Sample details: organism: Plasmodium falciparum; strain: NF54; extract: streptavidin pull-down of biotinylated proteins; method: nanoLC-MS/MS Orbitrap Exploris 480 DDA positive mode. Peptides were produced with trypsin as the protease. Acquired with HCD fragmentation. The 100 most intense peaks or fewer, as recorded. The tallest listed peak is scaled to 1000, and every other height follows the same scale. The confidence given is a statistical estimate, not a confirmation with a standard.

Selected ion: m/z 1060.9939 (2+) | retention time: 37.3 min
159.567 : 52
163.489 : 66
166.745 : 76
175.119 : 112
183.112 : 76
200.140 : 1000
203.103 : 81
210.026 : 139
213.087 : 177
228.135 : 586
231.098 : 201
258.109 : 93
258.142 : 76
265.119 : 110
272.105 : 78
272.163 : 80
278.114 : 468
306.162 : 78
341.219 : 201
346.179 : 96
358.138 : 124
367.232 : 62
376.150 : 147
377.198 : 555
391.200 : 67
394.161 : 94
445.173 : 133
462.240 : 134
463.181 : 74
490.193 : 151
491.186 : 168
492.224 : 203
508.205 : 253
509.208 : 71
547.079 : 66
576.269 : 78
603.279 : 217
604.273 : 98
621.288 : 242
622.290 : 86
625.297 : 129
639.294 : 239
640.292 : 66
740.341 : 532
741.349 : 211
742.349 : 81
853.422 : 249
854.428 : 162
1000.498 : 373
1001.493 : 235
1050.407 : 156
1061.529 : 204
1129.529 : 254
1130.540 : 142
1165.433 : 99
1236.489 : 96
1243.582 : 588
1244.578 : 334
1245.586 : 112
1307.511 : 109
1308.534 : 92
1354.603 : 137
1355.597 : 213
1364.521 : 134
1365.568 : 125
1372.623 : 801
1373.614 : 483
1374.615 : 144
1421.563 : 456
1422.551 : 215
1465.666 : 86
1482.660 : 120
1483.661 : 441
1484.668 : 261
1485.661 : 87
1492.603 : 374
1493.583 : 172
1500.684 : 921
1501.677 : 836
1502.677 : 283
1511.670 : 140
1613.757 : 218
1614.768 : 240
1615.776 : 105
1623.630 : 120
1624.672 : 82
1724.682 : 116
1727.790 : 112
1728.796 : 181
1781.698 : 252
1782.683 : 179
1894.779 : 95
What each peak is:
175.119: y1 +R
306.162: y2 +M
377.198: y3 +A
492.224: y4 +D
639.294: y5 +F
740.341: y6 +T
853.422: y7 +L
1000.498: y8 +F
1129.529: y9 +E
1243.582: y10 +N
1372.623: y11 +E
1500.684: y12 +Q
1613.757: y13 +I
1727.790: y14 +N
231.098: b2 +ET
394.161: b3 +Y
508.205: b4 +N
621.288: b5 +I
1482.660: b12
1354.603: y11-H2O
1355.597: y11-NH3
1483.661: y12-NH3
213.087: b2-H2O
376.150: b3-H2O
490.193: b4-H2O
603.279: b5-H2O
1465.666: b12-NH3
203.103: a2
200.140: internal NI-CO
228.135: internal NI
258.109: internal QE
265.119: internal TY
278.114: internal YN
391.200: internal YNI
509.208: b4 13C
622.290: b5 13C
640.292: y5 13C
741.349: y6 13C
742.349: y6 13C2
854.428: y7 13C
1001.493: y8 13C
1130.540: y9 13C
1244.578: y10 13C
1245.586: y10 13C2
1484.668: y12-NH3 13C
1485.661: y12-NH3 13C2
1501.677: y12 13C
1502.677: y12 13C2
1614.768: y13 13C
1615.776: y13 13C2
1728.796: y14 13C
Match: ETYNIQENEFLTFDAMR
Probability: 0.90
Modified residues: none
Monoisotopic mass: 2119.9521 Da
Matched intensity: 70%
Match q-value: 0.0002
Measured neutral mass: 2119.973 Da
Stretches of unproven order: E1-T2